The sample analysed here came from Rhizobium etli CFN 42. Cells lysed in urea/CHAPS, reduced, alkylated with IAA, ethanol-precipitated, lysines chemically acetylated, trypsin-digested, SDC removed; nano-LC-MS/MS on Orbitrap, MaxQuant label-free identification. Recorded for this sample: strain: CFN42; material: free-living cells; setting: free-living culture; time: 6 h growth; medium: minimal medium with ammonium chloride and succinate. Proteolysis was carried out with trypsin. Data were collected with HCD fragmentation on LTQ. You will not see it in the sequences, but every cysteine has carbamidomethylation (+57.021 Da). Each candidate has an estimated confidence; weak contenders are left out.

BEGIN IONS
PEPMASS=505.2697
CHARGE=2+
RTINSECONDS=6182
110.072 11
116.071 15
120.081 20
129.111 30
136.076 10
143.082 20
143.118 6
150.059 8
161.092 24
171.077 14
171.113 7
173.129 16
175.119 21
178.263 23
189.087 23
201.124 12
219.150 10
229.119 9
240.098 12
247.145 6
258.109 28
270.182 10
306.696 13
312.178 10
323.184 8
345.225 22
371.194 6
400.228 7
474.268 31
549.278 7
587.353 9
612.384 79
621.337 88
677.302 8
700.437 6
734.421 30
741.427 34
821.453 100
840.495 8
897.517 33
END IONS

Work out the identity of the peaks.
{"y1 +R": 175.12, "y3 +GL": 345.23, "y4 +E": 474.27, "y5 +F": 621.34, "y6 +L": 734.42, "y7 +S": 821.45, "b2 +ST": 189.09, "b2-H2O": 171.08, "b3-H2O": 258.11, "b4-H2O": 371.19, "a2": 161.09, "int. GL-CO": 143.12, "int. GL": 171.11, "int. SL-CO": 173.13, "int. SL": 201.12, "Imm-F": 120.08}

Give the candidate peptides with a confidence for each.
1. STSLFEGLR (confident, 99%)

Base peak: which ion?
Ion: y7. m/z: 821.453. Corresponds to the last 7 residues (SLFEGLR), charge 1+.